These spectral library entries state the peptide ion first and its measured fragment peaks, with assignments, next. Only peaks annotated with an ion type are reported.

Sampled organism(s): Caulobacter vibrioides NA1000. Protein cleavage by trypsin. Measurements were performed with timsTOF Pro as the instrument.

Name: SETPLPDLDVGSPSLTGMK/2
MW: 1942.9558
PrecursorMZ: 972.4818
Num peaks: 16
312.192 4 int TPL
318.126 4 b3
500.267 12 a5
510.262 8 b5-H2O
528.271 27 b5
549.298 3 y5
733.393 8 y7
813.925 27 y16²⁺
820.426 3 y8
864.447 5 y17²⁺
963.972 8 precursor-NH3²⁺
976.505 4 y10
1067.518 4 b10
1091.538 4 y11
1416.699 35 y14
1943.958 100 precursor
Match confidence: 0.99

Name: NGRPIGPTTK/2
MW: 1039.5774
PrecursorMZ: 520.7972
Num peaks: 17
248.160 2 y2
328.171 2 b3
446.261 1 y4
503.283 4 y5
510.314 2 a5
511.788 6 precursor-H2O²⁺
538.308 3 b5
578.304 1 b6-NH3
595.331 9 b6
713.417 4 y7
765.432 3 a8
775.416 3 b8-H2O
793.431 5 b8
866.485 2 a9
876.468 2 b9-H2O
894.478 4 b9
1040.585 100 precursor
Match confidence: 0.99

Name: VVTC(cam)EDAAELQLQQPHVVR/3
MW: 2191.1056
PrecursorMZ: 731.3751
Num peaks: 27
274.185 4 y2
368.222 3 y6²⁺
373.255 3 y3
391.126 8 int TC(cam)E
405.109 6 int C(cam)ED
506.153 9 int TC(cam)ED
510.307 5 y4
589.262 7 b5
607.366 50 y5
704.297 3 b6
709.398 11 y12²⁺
735.435 7 y6
736.411 5 y13-NH3²⁺
775.331 6 b7
802.429 8 y14²⁺
863.483 26 y7
976.569 19 y8
1070.493 3 b10-H2O
1104.635 10 y9
1217.702 13 y10
1346.753 4 y11
1715.877 5 y15-NH3
1732.901 16 y15
1892.929 16 y16
1975.954 15 y17-H2O
1993.973 100 y17
2192.110 16 precursor
Match confidence: 0.99

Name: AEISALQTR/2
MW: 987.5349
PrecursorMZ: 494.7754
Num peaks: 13
338.193 1 y6²⁺
386.215 1 y3-H2O
387.199 4 y3-NH3
394.735 3 y7²⁺
401.206 2 b4
404.225 10 y3
517.309 24 y4
588.340 27 y5
657.368 3 y6-H2O
675.377 100 y6
788.461 40 y7
917.497 1 y8
918.500 1 y8 isotope
Match confidence: 0.99